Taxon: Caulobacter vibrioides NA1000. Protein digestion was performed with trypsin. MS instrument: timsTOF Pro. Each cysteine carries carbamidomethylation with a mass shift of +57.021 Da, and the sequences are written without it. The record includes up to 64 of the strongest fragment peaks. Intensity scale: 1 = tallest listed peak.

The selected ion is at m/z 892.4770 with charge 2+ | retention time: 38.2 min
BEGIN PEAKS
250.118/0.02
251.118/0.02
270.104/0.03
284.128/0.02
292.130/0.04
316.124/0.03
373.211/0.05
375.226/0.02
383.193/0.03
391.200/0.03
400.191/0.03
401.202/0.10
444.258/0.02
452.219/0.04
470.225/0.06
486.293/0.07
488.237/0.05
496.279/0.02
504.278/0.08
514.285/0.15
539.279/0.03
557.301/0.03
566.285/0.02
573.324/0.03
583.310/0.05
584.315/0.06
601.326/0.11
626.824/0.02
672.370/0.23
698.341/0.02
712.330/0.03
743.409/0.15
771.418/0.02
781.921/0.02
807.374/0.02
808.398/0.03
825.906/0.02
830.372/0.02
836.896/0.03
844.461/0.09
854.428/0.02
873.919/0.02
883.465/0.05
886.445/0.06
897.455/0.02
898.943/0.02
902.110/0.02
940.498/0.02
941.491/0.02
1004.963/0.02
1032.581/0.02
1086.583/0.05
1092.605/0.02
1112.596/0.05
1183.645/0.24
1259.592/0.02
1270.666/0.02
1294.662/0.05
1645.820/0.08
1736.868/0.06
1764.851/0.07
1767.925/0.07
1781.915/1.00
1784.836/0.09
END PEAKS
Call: LATDLSPLETAPASIER [99%]
Modified residues: none | Molecular formula: C77H130N20O28 | Calculated mass: 1782.9363 Da | Error: +1.7 ppm | Intensity explained: 40% | Backbone bonds with an ion: 8 of 16 | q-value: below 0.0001 | Protein match: PDZ domain trypsin-like serine protease (CCNA_03396, A0A0H3CET4) | Protein positions: 172-188 | Species: Caulobacter vibrioides | Observed mass: 1782.939 Da | Residues whose order the peaks leave open: L1-D4, L8-E9, P12-A13, S14-R17
Assignments:
ion	m/z
a4	373.211
b4-H2O	383.193
b4	401.202
a5	486.293
b5-H2O	496.279
y4	504.278
b5	514.285
y5-H2O	557.301
a6	573.324
b6-H2O	583.310
b6	601.326
y12-H2O++	626.824
y6	672.370
y7	743.409
y8	844.461
precursor-H2O++	883.465
b9	940.498
y10	1086.583
b11	1112.596
y11	1183.645
y12	1270.666